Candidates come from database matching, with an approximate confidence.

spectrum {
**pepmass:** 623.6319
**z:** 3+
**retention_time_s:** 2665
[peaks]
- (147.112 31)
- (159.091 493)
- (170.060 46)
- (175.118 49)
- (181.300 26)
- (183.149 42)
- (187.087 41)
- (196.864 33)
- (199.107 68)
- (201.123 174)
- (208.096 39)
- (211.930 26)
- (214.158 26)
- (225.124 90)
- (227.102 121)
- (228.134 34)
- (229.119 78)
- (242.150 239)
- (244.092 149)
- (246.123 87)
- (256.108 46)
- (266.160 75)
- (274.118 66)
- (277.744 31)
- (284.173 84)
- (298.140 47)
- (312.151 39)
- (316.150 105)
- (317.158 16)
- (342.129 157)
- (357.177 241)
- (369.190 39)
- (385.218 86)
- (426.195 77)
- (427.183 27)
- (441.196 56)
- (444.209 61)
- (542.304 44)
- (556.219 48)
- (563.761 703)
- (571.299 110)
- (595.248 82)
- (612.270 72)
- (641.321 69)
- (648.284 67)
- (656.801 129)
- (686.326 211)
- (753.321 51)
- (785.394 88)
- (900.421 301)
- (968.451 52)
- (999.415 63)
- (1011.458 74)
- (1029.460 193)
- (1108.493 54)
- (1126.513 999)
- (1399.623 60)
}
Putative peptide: LQDISWPEDVDWTHK, 0.99
Modified residues: none
Precursor error: -0.1 ppm
Explained intensity: 83%
Bonds covered: 13 of 14
Measured neutral mass: 1867.874 Da
Order not shown by the fragments: L1-Q2
Marked peaks: 147.112 = y1 | 159.091 = W immonium | 199.107 = int(PE-CO) | 201.123 = int(IS) | 214.158 = a2 | 225.124 = b2-NH3 | 227.102 = int(PE) | 229.119 = int(DI) | 242.150 = b2 | 244.092 = int(QD) | 246.123 = int(SW-CO) | 256.108 = int(SW-H2O) | 266.160 = y2-H2O | 274.118 = int(SW) | 284.173 = y2 | 298.140 = int(DIS-H2O) | 316.150 = int(DIS) | 342.129 = int(PED) | 357.177 = b3 | 385.218 = y3 | 441.196 = int(PEDV) | 444.209 = int(QDIS) | 563.761 = y9++ | 571.299 = y4 | 648.284 = y10-NH3++ | 656.801 = y10++ | 686.326 = y5 | 785.394 = y6 | 900.421 = y7 | 1011.458 = y8-H2O | 1029.460 = y8 | 1126.513 = y9 | 1399.623 = y11

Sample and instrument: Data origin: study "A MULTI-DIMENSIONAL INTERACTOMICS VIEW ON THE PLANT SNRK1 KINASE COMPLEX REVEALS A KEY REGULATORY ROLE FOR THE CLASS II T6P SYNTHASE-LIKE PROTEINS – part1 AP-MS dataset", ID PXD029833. In terms of species, the sample is from Arabidopsis thaliana. The study maps the protein interaction landscape of the plant SnRK1 kinase complex in Arabidopsis. This part holds affinity purification–mass spectrometry runs of GSrhino-tagged SnRK1 subunits and interactors, expressed in cell cultures or seedlings, with some experiments using DSP cross-linking or digitonin. The protease here was trypsin.